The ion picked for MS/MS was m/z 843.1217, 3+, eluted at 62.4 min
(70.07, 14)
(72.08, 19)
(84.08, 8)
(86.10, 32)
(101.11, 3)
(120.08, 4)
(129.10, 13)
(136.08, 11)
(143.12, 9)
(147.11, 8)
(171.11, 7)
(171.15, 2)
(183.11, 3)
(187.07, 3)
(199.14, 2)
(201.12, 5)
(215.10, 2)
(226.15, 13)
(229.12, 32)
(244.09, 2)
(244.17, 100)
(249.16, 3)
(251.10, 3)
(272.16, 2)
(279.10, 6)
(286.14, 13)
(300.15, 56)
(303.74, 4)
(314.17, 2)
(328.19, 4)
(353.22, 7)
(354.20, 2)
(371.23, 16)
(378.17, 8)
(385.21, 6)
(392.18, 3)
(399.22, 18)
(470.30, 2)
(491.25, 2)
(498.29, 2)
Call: LDAVVDYLPGPLEVRPYVATDPK (0.75)
Peaks accounted for:
- imm P, 70.07
- imm V, 72.08
- imm K-NH3, 84.08
- imm L/I, 86.10
- imm K, 101.11
- y1-H2O, 129.10
- imm Y, 136.08
- AV-CO internal, 143.12
- y1, 147.11
- AV internal, 171.11
- VV-CO internal, 171.15
- DA internal, 187.07
- VV internal, 199.14
- a2, 201.12
- VD internal, 215.10
- y2-H2O, 226.15
- b2, 229.12
- y2, 244.17
- DY-CO internal, 251.10
- a3, 272.16
- DY internal, 279.10
- DAV internal, 286.14
- b3, 300.15
- VVD internal, 314.17
- a4, 371.23
- VDY internal, 378.17
- DAVV internal, 385.21
- DYL internal, 392.18
- b4, 399.22
- a5, 470.30
- VDYL internal, 491.25
- b5, 498.29

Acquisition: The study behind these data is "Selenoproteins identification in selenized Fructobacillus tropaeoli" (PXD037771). The sample derives from Fructobacillus tropaeoli. Experimental condition: strain: CRL 2034; material: cell-free extract; medium: MRSf; time: 24 h growth; extract: size-exclusion chromatography selenium peak fraction, trypsin digest. Protease: trypsin. Data were collected with HCD fragmentation on Q Exactive HF.